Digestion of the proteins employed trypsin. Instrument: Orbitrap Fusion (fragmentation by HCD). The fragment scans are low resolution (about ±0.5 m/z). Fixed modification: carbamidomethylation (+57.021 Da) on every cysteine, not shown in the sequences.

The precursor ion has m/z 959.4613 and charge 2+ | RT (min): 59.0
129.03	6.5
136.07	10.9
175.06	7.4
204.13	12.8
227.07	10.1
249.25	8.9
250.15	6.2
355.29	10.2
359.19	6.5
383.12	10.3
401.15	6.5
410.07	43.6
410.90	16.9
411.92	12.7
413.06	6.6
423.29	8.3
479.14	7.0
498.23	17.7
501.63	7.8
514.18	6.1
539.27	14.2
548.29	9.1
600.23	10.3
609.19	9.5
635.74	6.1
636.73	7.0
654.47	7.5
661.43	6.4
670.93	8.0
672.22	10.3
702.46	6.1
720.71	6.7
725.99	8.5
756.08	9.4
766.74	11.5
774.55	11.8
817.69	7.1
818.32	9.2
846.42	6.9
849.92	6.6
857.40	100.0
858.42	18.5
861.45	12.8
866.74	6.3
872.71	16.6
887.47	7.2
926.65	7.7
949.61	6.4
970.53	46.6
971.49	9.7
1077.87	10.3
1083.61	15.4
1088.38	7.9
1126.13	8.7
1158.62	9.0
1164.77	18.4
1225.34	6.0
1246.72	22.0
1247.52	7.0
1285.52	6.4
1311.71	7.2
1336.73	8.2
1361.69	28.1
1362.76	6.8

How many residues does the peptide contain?
Residue count: 18.

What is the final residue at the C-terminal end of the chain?
Residue: arginine (R).

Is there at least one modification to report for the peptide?
No modification to report.

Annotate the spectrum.
* 136.07 = Imm-Y
* 359.19 = y3
* 383.12 = b4-H2O
* 401.15 = b4
* 539.27 = b6-H2O
* 672.22 = b7
* 818.32 = b8-NH3
* 857.40 = y8
* 858.42 = y8+i
* 872.71 = y16(2+)
* 970.53 = y9
* 971.49 = y9+i
* 1083.61 = y10
* 1158.62 = b11
* 1246.72 = y11
* 1311.71 = b13-H2O
* 1361.69 = y12
* 1362.76 = y12+i

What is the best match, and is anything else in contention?
SSPEGVDYIIPGNDDAIR
Confidence in the match: firm

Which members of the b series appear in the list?
b4, b7 and b11.